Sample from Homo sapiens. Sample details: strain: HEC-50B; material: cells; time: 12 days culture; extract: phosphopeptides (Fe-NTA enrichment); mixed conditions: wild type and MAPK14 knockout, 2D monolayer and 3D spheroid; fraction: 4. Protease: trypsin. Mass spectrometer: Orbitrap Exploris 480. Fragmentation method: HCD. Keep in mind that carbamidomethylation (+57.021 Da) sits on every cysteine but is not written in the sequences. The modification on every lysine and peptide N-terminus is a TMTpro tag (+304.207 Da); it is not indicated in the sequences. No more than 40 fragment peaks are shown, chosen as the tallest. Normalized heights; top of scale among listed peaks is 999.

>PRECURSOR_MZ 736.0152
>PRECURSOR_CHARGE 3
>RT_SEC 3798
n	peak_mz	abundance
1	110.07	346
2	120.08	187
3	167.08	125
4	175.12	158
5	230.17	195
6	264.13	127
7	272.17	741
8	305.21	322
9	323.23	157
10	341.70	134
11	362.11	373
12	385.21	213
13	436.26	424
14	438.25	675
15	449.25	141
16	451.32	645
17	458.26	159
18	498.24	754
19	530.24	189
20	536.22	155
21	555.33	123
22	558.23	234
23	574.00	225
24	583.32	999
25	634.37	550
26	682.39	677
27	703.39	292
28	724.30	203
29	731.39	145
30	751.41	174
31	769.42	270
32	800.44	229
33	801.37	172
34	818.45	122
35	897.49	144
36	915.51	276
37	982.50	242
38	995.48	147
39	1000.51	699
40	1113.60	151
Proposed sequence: MFVSSSGLPPS(ph)PVPS(ph)PR, probability 98%
Mods: phosphorylation on S11 and phosphorylation on S15 | Chemical formula: C86[13C]7H151N21[15N]2O32P2S | Intensity explained: 67% | Backbone bonds with an ion: 9 of 16 | Protein match: PABIR family member 2 (PABIR2, Q7Z309) | Neutral mass: 2205.024 Da | Order not fixed by the main ion series: S5-G7, P9-V13, P14-S15
Fragment matches:
175.12 → y(1)
272.17 → y(2)
536.22 → y(4)
436.26 → b(1)
583.32 → b(2)
682.39 → b(3)
769.42 → b(4)
1000.51 → b(7)
1113.60 → b(8)
438.25 → y(4)-H3PO4
634.37 → y(6)-H3PO4
801.37 → y(7)-H3PO4
995.48 → y(9)-H3PO4
498.24 → y(9)-H3PO4²⁺
751.41 → b(4)-H2O
982.50 → b(7)-H2O
555.33 → a(2)
362.11 → int PPS(ph)
558.23 → int PPS(ph)PV
120.08 → imm. F
305.21 → intact tag